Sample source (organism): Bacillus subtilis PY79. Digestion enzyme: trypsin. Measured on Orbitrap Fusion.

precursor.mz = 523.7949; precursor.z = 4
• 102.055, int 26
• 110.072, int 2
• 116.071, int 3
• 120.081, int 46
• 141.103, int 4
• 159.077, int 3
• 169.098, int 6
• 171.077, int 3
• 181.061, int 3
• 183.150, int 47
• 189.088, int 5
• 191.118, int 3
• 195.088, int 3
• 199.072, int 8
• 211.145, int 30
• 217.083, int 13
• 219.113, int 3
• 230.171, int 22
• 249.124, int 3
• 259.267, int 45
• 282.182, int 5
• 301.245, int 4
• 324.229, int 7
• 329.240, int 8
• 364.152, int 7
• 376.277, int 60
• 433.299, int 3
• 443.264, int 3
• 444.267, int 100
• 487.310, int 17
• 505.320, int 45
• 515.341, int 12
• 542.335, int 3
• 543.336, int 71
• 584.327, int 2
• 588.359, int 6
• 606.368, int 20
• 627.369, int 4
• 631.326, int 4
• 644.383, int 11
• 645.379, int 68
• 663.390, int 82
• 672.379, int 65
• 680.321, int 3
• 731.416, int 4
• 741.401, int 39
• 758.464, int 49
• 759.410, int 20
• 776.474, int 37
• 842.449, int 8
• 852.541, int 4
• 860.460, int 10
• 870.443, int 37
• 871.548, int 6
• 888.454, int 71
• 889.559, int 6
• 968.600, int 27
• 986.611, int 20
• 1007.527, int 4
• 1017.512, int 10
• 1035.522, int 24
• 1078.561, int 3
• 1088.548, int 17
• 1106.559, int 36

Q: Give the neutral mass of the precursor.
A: Evaluating 4 × (m/z − 1.00728) gives 2091.150 Da.

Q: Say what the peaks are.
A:
y1+: 376.28
y2+: 505.32
y3+: 606.37
y4+: 663.39
y5+: 776.47
y6+: 889.56
y7+: 986.61
b1+: 329.24
b2+: 444.27
b3+: 543.34
b4+: 672.38
b5+: 759.41
b6+: 888.45
b7+: 1035.52
b8+: 1106.56
y2-H2O+: 487.31
y3-H2O+: 588.36
y4-H2O+: 645.38
y5-H2O+: 758.46
y6-H2O+: 871.55
y7-H2O+: 968.60
b5-H2O+: 741.40
b6-H2O+: 870.44
b7-H2O+: 1017.51
b8-H2O+: 1088.55
a1+: 301.25
a3+: 515.34
a4+: 644.38
a5+: 731.42
a6+: 860.46
a7+: 1007.53
a8+: 1078.56
int. AP-CO: 141.10
int. GT: 159.08
int. AP: 169.10
int. PI-CO: 183.15
int. ES-CO: 189.09
int. FA-CO: 191.12
int. ES-H2O: 199.07
int. PI: 211.15
int. ES: 217.08
int. FA: 219.11
int. API: 282.18
int. PII: 324.23
int. SEF: 364.15
Imm-E: 102.06
Imm-F: 120.08
whole tag: 230.17

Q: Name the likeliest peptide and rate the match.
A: [TMT6plex]-VDVESEFAPIIGTEK[TMT6plex]
Confidence: 99%

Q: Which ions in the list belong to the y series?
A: y1, y2, y3, y4, y5, y6 and y7.

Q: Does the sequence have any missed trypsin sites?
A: None were missed.

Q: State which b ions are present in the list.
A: b1, b2, b3, b4, b5, b6, b7 and b8.

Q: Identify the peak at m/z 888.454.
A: The peak at m/z 888.454 is assigned to b6+, which represents the first 6 residues (VDVESE), charge 1+.